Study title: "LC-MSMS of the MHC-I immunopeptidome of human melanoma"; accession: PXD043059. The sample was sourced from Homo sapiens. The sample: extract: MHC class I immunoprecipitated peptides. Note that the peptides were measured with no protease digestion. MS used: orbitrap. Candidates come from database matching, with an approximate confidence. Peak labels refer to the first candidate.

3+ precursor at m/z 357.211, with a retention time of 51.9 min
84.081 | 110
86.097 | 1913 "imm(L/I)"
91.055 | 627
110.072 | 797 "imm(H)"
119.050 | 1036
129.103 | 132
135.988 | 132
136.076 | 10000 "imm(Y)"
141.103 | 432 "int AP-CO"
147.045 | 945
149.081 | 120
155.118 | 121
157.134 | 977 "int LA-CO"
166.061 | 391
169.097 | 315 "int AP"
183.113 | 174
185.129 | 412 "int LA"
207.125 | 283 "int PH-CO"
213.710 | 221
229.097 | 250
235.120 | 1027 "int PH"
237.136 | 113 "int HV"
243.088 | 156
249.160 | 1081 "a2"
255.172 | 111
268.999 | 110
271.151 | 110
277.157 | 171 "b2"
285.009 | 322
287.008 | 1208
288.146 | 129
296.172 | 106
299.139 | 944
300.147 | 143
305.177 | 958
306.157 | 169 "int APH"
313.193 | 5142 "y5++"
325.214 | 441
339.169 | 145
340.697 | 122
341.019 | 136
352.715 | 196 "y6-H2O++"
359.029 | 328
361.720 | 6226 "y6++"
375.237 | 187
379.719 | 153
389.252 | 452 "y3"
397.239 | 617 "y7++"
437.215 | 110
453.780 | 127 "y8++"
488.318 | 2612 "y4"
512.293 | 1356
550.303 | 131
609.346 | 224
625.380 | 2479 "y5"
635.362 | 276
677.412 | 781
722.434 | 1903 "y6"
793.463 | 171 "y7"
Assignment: YLAPHVRTL (prob. 0.99)
Molecular formula: C50H80N14O12; Matched intensity: 74%; Bond coverage: 6 of 8; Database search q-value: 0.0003; Stretches of unproven order: R7-L9